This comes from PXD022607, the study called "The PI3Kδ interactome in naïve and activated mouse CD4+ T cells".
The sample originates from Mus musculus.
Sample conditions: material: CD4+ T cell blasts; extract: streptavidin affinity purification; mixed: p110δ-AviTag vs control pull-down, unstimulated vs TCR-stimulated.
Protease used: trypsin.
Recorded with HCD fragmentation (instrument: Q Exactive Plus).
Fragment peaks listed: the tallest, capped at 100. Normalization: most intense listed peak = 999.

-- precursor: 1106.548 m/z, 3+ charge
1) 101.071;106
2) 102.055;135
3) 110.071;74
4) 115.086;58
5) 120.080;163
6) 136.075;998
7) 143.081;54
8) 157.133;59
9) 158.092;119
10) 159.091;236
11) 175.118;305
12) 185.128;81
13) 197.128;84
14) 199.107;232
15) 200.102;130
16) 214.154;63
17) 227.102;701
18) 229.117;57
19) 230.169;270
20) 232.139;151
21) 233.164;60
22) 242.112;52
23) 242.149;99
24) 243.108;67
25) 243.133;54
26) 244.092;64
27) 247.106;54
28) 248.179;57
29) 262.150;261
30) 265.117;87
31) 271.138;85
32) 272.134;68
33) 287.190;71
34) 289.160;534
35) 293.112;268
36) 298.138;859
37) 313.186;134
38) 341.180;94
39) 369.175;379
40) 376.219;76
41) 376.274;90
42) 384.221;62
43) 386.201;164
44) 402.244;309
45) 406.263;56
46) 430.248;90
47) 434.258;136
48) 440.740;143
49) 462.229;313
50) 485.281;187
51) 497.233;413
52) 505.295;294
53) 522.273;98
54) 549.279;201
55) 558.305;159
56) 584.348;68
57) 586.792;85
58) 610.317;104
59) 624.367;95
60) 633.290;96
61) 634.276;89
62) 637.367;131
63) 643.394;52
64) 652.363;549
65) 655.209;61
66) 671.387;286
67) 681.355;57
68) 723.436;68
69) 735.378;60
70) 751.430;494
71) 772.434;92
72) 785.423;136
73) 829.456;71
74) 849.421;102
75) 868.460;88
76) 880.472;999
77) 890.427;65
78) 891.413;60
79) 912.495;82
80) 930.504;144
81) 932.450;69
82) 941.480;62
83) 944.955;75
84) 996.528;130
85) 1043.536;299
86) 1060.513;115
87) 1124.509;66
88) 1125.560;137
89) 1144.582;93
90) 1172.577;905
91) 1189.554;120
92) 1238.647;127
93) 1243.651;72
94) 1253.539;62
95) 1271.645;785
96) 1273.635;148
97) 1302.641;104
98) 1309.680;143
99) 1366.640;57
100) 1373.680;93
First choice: [TMT6plex]-GFAFVEYEVPEAAQLALEQM[Oxidation]NSVM[Oxidation]LGGR (99%)
PTMs: a TMT 6/10/11-plex tag on the N-terminus, oxidation on M20 and oxidation on M24
Calculated mass: 3316.6311 Da
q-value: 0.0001
Species: Mus musculus
Fragment annotation: y1 +R (175.12), y2 +G (232.14), y3 +G (289.16), y4 +L (402.24), y5 +M[Oxidation] (549.28), y7 +SV (735.38), y8 +N (849.42), y10 +QM[Oxidation] (1124.51), y12 +LE (1366.64), b1 +[TMT6plex]-G (287.19), b2 +F (434.26), b3 +A (505.30), b4 +F (652.36), b5 +V (751.43), b6 +E (880.47), b7 +Y (1043.54), b8 +E (1172.58), b9 +V (1271.65), y1-NH3 (158.09), y3-NH3 (272.13), y5-CH4SO (485.28), y6-CH4SO (584.35), y8-CH4SO (785.42), y10-CH4SO (1060.51), y11-CH4SO (1189.55), y12-CH4SO (1302.64), y13-CH4SO (1373.68), a2 (406.26), a4 (624.37), a5 (723.44), a8 (1144.58), a9 (1243.65), internal AA-CO (115.09), internal AA (143.08), internal LA-CO (157.13), internal LA (185.13), internal VP (197.13), internal PE-CO (199.11), internal AQ (200.10), internal QL-CO (214.15), internal PE (227.10), internal VE (229.12), internal QL (242.15), internal LE (243.13), internal EY-CO (265.12), internal AAQ (271.14), internal EY (293.11), internal PEA (298.14), internal AQL (313.19), internal PEAA (369.18), internal AAQL (384.22), internal PEAAQ (497.23), internal PEAAQL (610.32), imm(Q) (101.07), imm(E) (102.06), imm(F) (120.08), imm(Y) (136.08), whole tag (230.17)